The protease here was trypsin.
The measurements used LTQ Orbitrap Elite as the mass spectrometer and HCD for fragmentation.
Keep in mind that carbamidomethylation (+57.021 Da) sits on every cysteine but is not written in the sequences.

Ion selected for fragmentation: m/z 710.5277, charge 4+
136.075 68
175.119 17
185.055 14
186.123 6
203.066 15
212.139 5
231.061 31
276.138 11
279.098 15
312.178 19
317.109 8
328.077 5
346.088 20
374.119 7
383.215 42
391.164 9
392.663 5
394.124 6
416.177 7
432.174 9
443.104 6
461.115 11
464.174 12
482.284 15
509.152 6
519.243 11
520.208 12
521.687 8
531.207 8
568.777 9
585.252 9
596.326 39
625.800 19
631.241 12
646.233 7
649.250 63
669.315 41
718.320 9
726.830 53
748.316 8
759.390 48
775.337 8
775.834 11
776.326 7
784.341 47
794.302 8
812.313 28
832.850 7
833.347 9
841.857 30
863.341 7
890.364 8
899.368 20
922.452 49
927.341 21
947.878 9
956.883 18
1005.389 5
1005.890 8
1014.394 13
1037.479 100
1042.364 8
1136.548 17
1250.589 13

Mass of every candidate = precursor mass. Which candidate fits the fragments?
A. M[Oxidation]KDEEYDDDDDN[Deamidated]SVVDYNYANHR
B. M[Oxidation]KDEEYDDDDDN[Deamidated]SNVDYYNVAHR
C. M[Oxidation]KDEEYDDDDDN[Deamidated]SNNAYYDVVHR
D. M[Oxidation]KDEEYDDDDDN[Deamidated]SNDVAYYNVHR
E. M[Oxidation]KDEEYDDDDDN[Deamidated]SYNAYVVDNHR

Answer: B
The number of matched b and y ions is 20 for A, 29 for B, 22 for C, 23 for D and 20 for E.

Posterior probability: 0.99
Ion assignments:
175.119	y(1)
312.178	y(2)
383.215	y(3)
482.284	y(4)
596.326	y(5)
759.390	y(6)
922.452	y(7)
1037.479	y(8)
519.243	y(8)++
1136.548	y(9)
568.777	y(9)++
1250.589	y(10)
625.800	y(10)++
669.315	y(11)++
726.830	y(12)++
784.341	y(13)++
841.857	y(14)++
899.368	y(15)++
956.883	y(16)++
1014.394	y(17)++
276.138	b(2)
391.164	b(3)
520.208	b(4)
649.250	b(5)
812.313	b(6)
927.341	b(7)
464.174	b(7)++
1042.364	b(8)
521.687	b(8)++
718.320	y(12)-NH3++
775.337	y(13)-H2O++
775.834	y(13)-NH3++
832.850	y(14)-H2O++
833.347	y(14)-NH3++
890.364	y(15)-H2O++
947.878	y(16)-H2O++
1005.389	y(17)-H2O++
1005.890	y(17)-NH3++
212.139	b(2)-CH4SO
585.252	b(5)-CH4SO
631.241	b(5)-H2O
748.316	b(6)-CH4SO
794.302	b(6)-H2O
863.341	b(7)-CH4SO
185.055	int. N[Deamidated]S-H2O
203.066	int. N[Deamidated]S
231.061	int. DD
279.098	int. YD
317.109	int. N[Deamidated]SN
346.088	int. DDD
374.119	int. DEE
394.124	int. YDD
416.177	int. N[Deamidated]SNV
461.115	int. DDDD
509.152	int. YDDD
136.075	immonium Y